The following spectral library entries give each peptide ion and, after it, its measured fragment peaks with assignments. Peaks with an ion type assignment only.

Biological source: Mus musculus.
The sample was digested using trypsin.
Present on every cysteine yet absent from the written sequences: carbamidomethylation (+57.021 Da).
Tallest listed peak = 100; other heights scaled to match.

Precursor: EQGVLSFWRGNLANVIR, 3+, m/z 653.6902
  (101.071,1.6) = immonium Q
  (102.055,7.9) = a1+
  (120.081,9.3) = immonium F
  (129.102,19.8) = int GV-CO
  (157.097,1.7) = int GV
  (159.092,4.4) = immonium W
  (175.119,14.4) = y1+
  (201.123,2.4) = int LS
  (240.098,21.8) = b2-H2O+
  (241.081,3.4) = b2-NH3+
  (258.109,5.8) = b2+
  (271.176,2.7) = y2-NH3+
  (285.155,1.8) = int QGV
  (288.202,1.7) = y2+
  (297.119,27.8) = b3-H2O+
  (315.129,4.4) = b3+
  (387.268,1.8) = y3+
  (396.188,14.5) = b4-H2O+
  (501.313,3.8) = y4+
  (506.805,4.4) = y9++
  (509.271,1.9) = b5-H2O+
  (572.350,5.4) = y5+
  (591.326,3.0) = y10-NH3++
  (599.844,10.8) = y10++
  (673.377,21.9) = y11++
  (685.430,2.0) = y6+
  (707.886,1.6) = y12-H2O++
  (716.893,77.8) = y12++
  (764.422,4.2) = y13-H2O++
  (764.918,4.6) = y13-NH3++
  (773.435,100.0) = y13++
  (822.969,9.6) = y14++
  (842.474,1.7) = y15-H2O++
  (842.968,2.8) = y15-NH3++
  (851.479,66.0) = y15++
  (856.500,7.5) = y8+
  (906.997,5.2) = y16-NH3++
  (995.574,2.4) = y9-NH3+
  (1181.648,2.6) = y10-NH3+
Estimated confidence: 0.99

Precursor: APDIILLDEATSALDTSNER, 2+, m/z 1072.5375
  (141.102,9.4) = a2+
  (169.096,9.8) = b2+
  (175.119,21.5) = y1+
  (199.179,8.4) = int II-CO
  (201.122,8.5) = int DI-CO
  (213.087,38.0) = int PD
  (227.176,14.7) = int II
  (229.118,5.5) = int DI
  (284.124,62.5) = b3+
  (326.171,65.7) = int PDI
  (369.213,59.9) = a4+
  (397.208,80.8) = b4+
  (439.256,33.5) = int PDII
  (482.297,46.1) = a5+
  (492.282,7.2) = b5-H2O+
  (505.234,7.4) = y4+
  (510.292,67.7) = b5+
  (552.339,26.7) = int PDIIL
  (606.284,59.2) = y5+
  (623.377,43.9) = b6+
  (665.420,13.2) = int PDIILL
  (721.310,25.8) = y6+
  (736.462,12.1) = b7+
  (834.397,21.3) = y7+
  (851.487,10.9) = b8+
  (905.430,27.0) = y8+
  (980.525,9.4) = b9+
  (992.463,42.0) = y9+
  (1093.510,56.9) = y10+
  (1164.549,52.4) = y11+
  (1275.586,9.4) = y12-H2O+
  (1293.597,53.5) = y12+
  (1390.608,8.4) = y13-H2O+
  (1408.617,100.0) = y13+
  (1503.688,6.5) = y14-H2O+
  (1521.706,84.6) = y14+
  (1616.774,8.0) = y15-H2O+
  (1634.789,78.4) = y15+
  (1747.867,25.8) = y16+
Estimated confidence: 0.99

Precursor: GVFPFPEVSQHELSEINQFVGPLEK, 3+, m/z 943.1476
  (110.071,4.3) = immonium H
  (120.081,100.0) = immonium F
  (129.102,17.9) = a2+
  (147.112,4.5) = y1+
  (157.097,7.1) = b2+
  (201.123,5.2) = int LS
  (217.133,32.1) = int FP-CO
  (227.101,3.8) = int PE
  (245.128,17.9) = int FP
  (304.166,7.9) = b3+
  (326.172,6.6) = int PEV
  (392.195,4.5) = int FPF
  (486.295,8.6) = y4+
  (543.314,36.6) = y5+
  (642.386,9.8) = y6+
  (789.457,9.3) = y7+
  (1031.549,10.7) = y9+
  (1127.589,7.4) = y10-NH3+
  (1132.066,6.2) = y20-NH3++
  (1140.586,29.2) = y20++
  (1144.638,5.4) = y10+
  (1214.113,5.4) = y21++
  (1262.647,13.3) = y22++
  (1360.711,7.1) = y12+
  (1473.802,4.8) = y13+
  (1739.895,4.4) = y15+
Estimated confidence: 0.99